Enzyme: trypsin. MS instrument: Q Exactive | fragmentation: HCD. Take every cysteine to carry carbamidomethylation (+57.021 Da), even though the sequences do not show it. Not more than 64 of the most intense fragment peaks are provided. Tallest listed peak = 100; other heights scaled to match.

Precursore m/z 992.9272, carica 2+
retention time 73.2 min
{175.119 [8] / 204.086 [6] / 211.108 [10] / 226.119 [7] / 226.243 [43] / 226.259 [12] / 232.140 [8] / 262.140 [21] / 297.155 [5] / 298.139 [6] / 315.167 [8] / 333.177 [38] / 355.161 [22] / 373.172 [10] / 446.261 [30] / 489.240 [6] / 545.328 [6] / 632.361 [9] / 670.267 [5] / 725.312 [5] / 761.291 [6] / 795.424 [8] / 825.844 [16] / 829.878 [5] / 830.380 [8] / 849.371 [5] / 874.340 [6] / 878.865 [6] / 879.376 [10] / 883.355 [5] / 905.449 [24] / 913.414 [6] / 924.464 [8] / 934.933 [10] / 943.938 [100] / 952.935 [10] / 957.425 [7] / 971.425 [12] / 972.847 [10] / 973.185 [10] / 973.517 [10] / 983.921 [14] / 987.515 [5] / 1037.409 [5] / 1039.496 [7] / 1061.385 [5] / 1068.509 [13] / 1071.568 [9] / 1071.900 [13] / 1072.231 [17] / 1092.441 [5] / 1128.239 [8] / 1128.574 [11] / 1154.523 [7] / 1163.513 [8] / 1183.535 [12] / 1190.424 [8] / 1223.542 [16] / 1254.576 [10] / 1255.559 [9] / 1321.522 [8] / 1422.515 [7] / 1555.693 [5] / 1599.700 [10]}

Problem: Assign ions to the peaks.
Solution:
211.108 b2-H2O
262.140 y2
298.139 b3-H2O
315.167 y3-H2O
333.177 y3
355.161 b4-H2O
373.172 b4
446.261 y4
545.328 y5
632.361 y6
725.312 y12²⁺
761.291 b13-H2O²⁺
795.424 y7
829.878 y15-H3PO4²⁺
830.380 y15-H3PO4²⁺ 13C
878.865 y15²⁺
924.464 y8
943.938 prec-H3PO4²⁺
983.921 prec-H2O²⁺
1039.496 y9
1061.385 b9
1092.441 b10-H3PO4
1154.523 y10
1190.424 b10
1223.542 y11-H3PO4
1321.522 y11
1422.515 b12-H2O

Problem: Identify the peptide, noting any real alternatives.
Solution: [Acetyl]-SVSGYKS[Phospho]DDEYSVIADK - confident

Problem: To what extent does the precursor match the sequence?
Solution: Taking 992.9248 as the calculated m/z, the error equals +2.4 ppm.

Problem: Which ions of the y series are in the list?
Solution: y2, y3, y4, y5, y6, y7, y8, y9, y10, y11, y12 and y15.

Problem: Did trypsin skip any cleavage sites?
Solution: The number of missed sites is 1: after K6.

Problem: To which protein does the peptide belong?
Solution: Probable RNA helicase SDE3 (SDE3, Q8GYD9), residues 2 to 18 (shared; other genes: 2).